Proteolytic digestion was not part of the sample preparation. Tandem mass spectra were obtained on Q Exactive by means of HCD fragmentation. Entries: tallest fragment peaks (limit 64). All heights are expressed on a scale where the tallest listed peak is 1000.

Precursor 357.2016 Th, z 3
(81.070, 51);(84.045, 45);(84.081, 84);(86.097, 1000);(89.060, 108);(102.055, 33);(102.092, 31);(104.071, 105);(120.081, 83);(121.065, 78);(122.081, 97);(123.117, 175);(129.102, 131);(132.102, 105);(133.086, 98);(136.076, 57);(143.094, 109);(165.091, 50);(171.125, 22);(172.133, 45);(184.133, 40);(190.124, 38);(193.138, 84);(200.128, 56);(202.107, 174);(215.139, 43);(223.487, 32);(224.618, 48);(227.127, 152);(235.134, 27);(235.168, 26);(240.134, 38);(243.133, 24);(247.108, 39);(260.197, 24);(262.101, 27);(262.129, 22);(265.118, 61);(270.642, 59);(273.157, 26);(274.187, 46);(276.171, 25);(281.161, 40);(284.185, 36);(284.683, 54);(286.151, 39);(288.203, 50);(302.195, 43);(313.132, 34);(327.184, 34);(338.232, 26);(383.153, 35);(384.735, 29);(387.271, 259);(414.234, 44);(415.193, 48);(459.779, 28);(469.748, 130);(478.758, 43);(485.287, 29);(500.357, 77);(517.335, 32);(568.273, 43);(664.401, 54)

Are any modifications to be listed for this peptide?
None to report.

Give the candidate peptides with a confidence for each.
IEYFKEKL - very high, 99%

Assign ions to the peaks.
84.045 = immonium E-H2O, 84.081 = immonium K-NH3, 86.097 = immonium L/I, 102.055 = immonium E, 120.081 = immonium F, 132.102 = y1, 136.076 = immonium Y, 215.139 = a2, 243.133 = b2, 260.197 = y2, 414.234 = y6++, 469.748 = b7++, 478.758 = y7++, 517.335 = y4, 568.273 = internal-EYFK, 664.401 = y5

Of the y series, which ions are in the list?
y1, y2, y4, y5, y6 and y7.

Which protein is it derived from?
Mini-chromosome maintenance complex-binding protein (MCMBP, Q9BTE3), residues 33 to 40.

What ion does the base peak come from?
m/z 86.097 corresponds to immonium L/I, i.e. the immonium ion of leucine or isoleucine.